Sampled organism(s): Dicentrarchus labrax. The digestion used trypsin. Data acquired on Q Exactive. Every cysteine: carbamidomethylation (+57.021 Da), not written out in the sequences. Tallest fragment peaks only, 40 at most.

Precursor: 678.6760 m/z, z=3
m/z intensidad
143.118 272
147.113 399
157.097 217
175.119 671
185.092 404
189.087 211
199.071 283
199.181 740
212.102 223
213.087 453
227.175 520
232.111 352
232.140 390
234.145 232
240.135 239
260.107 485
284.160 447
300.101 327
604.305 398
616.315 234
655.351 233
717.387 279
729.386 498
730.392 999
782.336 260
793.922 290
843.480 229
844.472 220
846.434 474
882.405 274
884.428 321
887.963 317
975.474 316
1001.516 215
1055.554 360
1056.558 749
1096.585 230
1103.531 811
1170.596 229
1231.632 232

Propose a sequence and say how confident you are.
VCSTLLEKQEELNSLDR (confidence 0.99)

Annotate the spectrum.
y1 +R (175.119); y5 (604.305); y6 +L (717.387); y7 +E (846.434); y8 +E (975.474); y9 +Q (1103.531); y10 +K (1231.632); y10++ (616.315); y13++ +LLE (793.922); y15++ +ST (887.963); b2 +VC (260.107); a2 (232.111)

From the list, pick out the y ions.
y1, y5, y6, y7, y8, y9, y10, y13 and y15.

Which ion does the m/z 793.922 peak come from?
The ion observed at m/z 793.922 is y13++. It represents the last 13 residues (LLEKQEELNSLDR), charge 2+.

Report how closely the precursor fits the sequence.
From the calculated m/z, 678.6772, an error of -1.8 ppm follows.